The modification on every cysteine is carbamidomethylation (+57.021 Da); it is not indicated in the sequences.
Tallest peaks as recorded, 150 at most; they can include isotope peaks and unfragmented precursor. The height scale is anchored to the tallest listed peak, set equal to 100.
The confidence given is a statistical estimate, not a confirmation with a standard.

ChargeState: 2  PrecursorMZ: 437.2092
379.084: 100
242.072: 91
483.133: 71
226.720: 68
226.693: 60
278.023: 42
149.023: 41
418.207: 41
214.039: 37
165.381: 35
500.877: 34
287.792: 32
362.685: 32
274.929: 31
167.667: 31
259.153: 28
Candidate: unidentified

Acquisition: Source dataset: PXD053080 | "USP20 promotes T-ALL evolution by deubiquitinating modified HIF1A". The sample under study is from Homo sapiens. Sample details: material: cell lysate immunoprecipitate; genotype: USP20-Flag overexpression; treatment: control IgG pull-down. The protease here was trypsin. Spectra from Orbitrap Exploris 480. Fragments with a clear isotope pattern were recalculated as singly charged ions.